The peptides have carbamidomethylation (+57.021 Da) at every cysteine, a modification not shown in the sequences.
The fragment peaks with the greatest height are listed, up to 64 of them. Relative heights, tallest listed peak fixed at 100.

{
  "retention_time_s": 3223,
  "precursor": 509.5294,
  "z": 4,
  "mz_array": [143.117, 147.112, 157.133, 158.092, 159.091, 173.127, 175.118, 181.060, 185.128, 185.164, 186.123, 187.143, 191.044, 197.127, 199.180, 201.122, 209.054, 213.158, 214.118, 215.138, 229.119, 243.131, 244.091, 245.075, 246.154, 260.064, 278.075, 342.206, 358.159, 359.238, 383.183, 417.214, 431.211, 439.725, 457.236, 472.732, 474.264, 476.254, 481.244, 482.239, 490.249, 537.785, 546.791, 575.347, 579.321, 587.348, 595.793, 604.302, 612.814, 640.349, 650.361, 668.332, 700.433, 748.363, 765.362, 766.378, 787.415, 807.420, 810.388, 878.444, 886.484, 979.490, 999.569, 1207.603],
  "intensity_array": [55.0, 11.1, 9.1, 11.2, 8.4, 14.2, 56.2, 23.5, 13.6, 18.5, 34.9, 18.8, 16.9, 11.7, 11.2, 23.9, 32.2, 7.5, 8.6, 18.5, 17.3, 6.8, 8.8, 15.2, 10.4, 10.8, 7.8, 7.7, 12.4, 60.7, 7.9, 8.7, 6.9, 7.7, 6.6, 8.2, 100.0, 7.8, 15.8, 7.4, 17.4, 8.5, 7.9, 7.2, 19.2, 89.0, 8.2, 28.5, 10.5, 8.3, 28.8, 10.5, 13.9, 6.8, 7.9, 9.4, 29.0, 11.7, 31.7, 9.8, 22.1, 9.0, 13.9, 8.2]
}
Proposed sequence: NVKHDGNLTLDQIIDIAR
Assignment confidence: high
Modifications: none
Theoretical neutral mass: 2034.0858 Da
Precursor error: +1.3 ppm
Bonds covered: 12 of 17
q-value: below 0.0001
Residues whose order the peaks leave open: N1-V2, K3-N7
Peak identities: 175.118: y(1) | 246.154: y(2) | 359.238: y(3) | 474.264: y(4) | 587.348: y(5) | 700.433: y(6) | 579.321: y(10) 2+ | 214.118: b(2) | 765.362: b(7) | 383.183: b(7) 2+ | 878.444: b(8) | 439.725: b(8) 2+ | 979.490: b(9) | 490.249: b(9) 2+ | 546.791: b(10) 2+ | 1207.603: b(11) | 604.302: b(11) 2+ | 668.332: b(12) 2+ | 158.092: y(1)-NH3 | 457.236: y(4)-NH3 | 342.206: y(6)-NH3 2+ | 431.211: b(8)-NH3 2+ | 481.244: b(9)-H2O 2+ | 537.785: b(10)-H2O 2+ | 595.793: b(11)-NH3 2+ | 186.123: a(2) | 157.133: IA-CO internal | 185.128: IA internal | 187.143: LT-CO internal | 197.127: LT-H2O internal | 201.122: LD-CO internal | 215.138: LT internal | 229.119: LD internal | 244.091: DQ internal

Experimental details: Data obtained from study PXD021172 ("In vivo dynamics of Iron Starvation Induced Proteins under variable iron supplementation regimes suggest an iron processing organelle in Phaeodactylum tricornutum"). Organism(s): Phaeodactylum tricornutum. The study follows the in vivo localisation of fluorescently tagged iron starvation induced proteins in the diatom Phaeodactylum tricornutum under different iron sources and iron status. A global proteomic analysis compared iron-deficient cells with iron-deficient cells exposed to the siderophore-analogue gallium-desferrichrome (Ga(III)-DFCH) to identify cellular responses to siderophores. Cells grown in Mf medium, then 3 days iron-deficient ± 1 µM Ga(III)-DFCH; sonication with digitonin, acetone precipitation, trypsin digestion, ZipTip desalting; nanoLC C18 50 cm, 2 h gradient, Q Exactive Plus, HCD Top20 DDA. Recorded for this sample: material: cells. Protein cleavage by trypsin. Acquisition instrument: Q Exactive Plus.